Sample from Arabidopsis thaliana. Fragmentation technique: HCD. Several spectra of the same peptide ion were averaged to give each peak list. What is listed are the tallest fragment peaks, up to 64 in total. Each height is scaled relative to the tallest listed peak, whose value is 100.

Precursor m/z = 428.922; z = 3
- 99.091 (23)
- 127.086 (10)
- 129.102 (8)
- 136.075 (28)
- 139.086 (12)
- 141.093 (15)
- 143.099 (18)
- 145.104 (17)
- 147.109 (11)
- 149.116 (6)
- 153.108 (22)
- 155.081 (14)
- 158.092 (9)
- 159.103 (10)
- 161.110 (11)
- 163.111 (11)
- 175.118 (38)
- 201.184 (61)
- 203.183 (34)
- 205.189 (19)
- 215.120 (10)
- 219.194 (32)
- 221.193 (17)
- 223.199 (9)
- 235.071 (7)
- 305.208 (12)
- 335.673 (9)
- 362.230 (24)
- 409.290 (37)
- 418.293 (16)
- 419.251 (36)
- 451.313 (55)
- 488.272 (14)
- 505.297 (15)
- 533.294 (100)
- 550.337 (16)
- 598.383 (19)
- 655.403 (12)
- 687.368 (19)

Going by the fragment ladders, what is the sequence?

Since the precursor at m/z 428.922 has charge 3+, its neutral mass is 1283.744 Da.

y series, reading in from the C-terminus, initial value water plus a proton (19.018):
y1 451.313: +432.295 = K(+304.21)
y2 598.383: +147.070 = F
y3 655.403: +57.020 = G
Intact peptide (MH+) less the final y ion: 629.35 = an open gap

b series, read from the N-terminus, starting from a proton (1.007):
b1 362.230: +361.223 = G with the terminal +304.21
b2 419.251: +57.021 = G
b3 533.294: +114.043 = N
b5 687.368: +154.074 = possibly G + P (order not shown)
(MH+ - H2O) less the final b ion: 579.37 = possibly F + K(+304.21) (order not shown)

The complement of y 655.403 lies 97.06 from b 533.294: P

The assignment is [+304.2054]-GGNPGFK[+304.2054], and calculation gives its mass as 1283.745 Da.

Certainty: 0.99
Fragment annotation:
y_1	451.313
y_2	598.383
y_3	655.403
b_1	362.230
b_2	419.251
b_3	533.294
b_5	687.368
a_3	505.297
tag ion	305.208